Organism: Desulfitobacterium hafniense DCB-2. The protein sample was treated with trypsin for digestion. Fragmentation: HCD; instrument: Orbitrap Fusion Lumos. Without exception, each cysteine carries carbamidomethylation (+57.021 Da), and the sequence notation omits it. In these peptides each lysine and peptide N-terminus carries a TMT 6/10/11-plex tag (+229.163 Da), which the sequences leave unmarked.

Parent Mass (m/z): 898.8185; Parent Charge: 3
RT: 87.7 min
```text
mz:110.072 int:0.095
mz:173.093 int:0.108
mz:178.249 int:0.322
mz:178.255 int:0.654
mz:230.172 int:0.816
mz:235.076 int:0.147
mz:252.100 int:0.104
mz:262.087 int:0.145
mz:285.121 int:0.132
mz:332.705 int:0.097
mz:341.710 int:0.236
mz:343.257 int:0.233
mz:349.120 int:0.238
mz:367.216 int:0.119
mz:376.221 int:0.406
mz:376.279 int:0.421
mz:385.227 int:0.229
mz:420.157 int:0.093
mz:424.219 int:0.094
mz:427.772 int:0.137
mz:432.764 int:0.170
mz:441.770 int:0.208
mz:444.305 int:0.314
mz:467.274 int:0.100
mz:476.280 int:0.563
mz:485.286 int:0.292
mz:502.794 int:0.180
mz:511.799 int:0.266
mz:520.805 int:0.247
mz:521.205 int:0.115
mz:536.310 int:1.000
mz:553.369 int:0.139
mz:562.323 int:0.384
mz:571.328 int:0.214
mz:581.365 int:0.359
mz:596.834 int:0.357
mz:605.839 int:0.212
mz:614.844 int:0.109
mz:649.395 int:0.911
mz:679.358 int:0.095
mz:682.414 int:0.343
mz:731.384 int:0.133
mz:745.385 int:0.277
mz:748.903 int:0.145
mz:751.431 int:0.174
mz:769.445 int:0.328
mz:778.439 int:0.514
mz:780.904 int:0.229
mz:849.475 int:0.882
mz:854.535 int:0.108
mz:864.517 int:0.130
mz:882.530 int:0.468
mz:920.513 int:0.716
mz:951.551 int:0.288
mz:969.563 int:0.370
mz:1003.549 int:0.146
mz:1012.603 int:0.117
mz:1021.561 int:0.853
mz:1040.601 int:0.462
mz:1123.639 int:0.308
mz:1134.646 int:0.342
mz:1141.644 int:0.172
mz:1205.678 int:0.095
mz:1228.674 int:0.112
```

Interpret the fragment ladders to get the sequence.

From precursor m/z 898.8185 and charge 3+, the neutral mass comes to 2693.434 Da.

y ions: C-terminus first, starting mass water plus a proton (19.018):
y1 376.279: +357.261 = K(+229.16)
y2 536.310: +160.031 = C(+57.02)
y3 649.395: +113.085 = L/I
y4 778.439: +129.044 = E
y5 849.475: +71.036 = A
y6 920.513: +71.038 = A
y7 1021.561: +101.048 = T
y8 1134.646: +113.085 = L/I
y9 1205.678: +71.032 = A
From the final y ion to the whole peptide (MH+): 1488.76 = an unassigned stretch

Stepping through the b ions from the N-terminus, beginning from a proton (1.007):
b1 343.257: +342.250 = L/I with the terminal +229.16
b2 444.305: +101.048 = T
b3 581.365: +137.060 = H
b4 682.414: +101.049 = T
b5 769.445: +87.031 = S
b6 882.530: +113.085 = L/I
b7 969.563: +87.033 = S
b8 1040.601: +71.038 = A
b9 1141.644: +101.043 = T
b10 1228.674: +87.030 = S

Given the precursor mass, the b ion at 1228.674 and the y ion at 1205.678 break bonds that are 261.10 apart: a gap consistent with C(+57.02) + T, or F + N, or M(+15.99) + N

Result: LTHTSLSATS<261.10>ALTAAELCK, incomplete where a mass is shown. L stands for leucine or isoleucine, which have the same mass.

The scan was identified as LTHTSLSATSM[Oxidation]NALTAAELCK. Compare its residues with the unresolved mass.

The gap of 261.10 is M[Oxidation]N, calculated 261.078.
The whole peptide comes to 2693.413 Da, against 2693.434 measured.

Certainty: 99%
Fragment assignments:
* 110.072 = imm H
* 173.093 = AT internal
* 230.172 = intact tag
* 235.076 = SM[Oxidation] internal
* 262.087 = M[Oxidation]N internal
* 332.705 = b4-H2O 2+
* 341.710 = b4 2+
* 343.257 = b1
* 349.120 = SM[Oxidation]N internal
* 376.221 = b5-H2O 2+
* 376.279 = y1
* 385.227 = b5 2+
* 420.157 = SM[Oxidation]NA internal
* 432.764 = b6-H2O 2+
* 441.770 = b6 2+
* 444.305 = b2
* 476.280 = b7-H2O 2+
* 485.286 = b7 2+
* 511.799 = b8-H2O 2+
* 520.805 = b8 2+
* 536.310 = y2
* 553.369 = a3
* 562.323 = b9-H2O 2+
* 571.328 = b9 2+
* 581.365 = b3
* 605.839 = b10-H2O 2+
* 614.844 = b10 2+
* 649.395 = y3
* 679.358 = b11-H2O 2+
* 682.414 = b4
* 745.385 = b12 2+
* 751.431 = b5-H2O
* 769.445 = b5
* 778.439 = y4
* 780.904 = b13 2+
* 849.475 = y5
* 854.535 = a6
* 864.517 = b6-H2O
* 882.530 = b6
* 920.513 = y6
* 951.551 = b7-H2O
* 969.563 = b7
* 1003.549 = y7-H2O
* 1012.603 = a8
* 1021.561 = y7
* 1040.601 = b8
* 1123.639 = b9-H2O
* 1134.646 = y8
* 1141.644 = b9
* 1205.678 = y9
* 1228.674 = b10